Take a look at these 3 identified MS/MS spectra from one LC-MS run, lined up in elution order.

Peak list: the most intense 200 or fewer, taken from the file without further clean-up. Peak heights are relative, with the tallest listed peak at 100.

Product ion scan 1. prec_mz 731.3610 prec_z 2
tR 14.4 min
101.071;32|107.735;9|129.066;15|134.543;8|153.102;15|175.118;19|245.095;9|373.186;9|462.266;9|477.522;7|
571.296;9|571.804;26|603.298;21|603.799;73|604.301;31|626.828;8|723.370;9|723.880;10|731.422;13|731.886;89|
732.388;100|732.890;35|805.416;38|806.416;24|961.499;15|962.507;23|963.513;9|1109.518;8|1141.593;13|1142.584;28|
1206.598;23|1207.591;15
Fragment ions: 805.416 -> y8; 101.071 -> a2; 806.416 -> y8 M+1; 603.298 -> y12^2+; 175.118 -> y1; 961.499 -> y10; 129.066 -> b2; 1141.593 -> y12-64; 571.296 -> y12-64^2+; 462.266 -> y4
Matches:
* GAQPM[+15.9949]GVSAGQSTVR [strong]

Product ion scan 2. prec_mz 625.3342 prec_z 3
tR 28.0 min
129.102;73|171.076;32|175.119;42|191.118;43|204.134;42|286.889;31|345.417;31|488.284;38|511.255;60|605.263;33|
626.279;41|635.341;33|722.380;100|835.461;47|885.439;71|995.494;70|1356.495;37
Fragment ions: 722.380 -> y7; 129.102 -> y1-18; 885.439 -> b7; 511.255 -> b9-18^2+; 835.461 -> y8; 204.134 -> y2; 488.284 -> y5; 635.341 -> y6
Matches:
* EKVREENPGISFGQVGK [strong]

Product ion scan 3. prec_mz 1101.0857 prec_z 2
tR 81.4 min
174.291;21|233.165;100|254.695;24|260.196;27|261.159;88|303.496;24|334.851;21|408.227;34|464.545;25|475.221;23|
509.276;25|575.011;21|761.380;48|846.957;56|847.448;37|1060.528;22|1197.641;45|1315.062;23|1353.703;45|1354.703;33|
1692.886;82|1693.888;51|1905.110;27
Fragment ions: 233.165 -> a2; 261.159 -> b2; 1692.886 -> y15; 846.957 -> y15^2+; 1693.888 -> y15 M+1; 761.380 -> y6; 1353.703 -> y12; 1197.641 -> y10; 408.227 -> b3; 1354.703 -> y12 M+1; 260.196 -> y2; 509.276 -> b4; 475.221 -> int FTPE
Matches:
* FIFTPELGVHSLVWDEALK [strong]

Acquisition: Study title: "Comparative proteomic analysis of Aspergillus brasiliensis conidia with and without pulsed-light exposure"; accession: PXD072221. Source species: Aspergillus brasiliensis CBS 101740. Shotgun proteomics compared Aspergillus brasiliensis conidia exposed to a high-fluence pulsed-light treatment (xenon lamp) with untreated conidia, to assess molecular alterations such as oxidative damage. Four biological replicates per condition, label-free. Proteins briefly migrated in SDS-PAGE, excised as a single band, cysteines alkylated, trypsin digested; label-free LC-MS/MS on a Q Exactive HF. Experimental condition: strain: CBS 101740; material: conidia; treatment: pulsed light; dose: 1.24 J/cm2. The protease used was trypsin. The measurements were made on Q Exactive HF.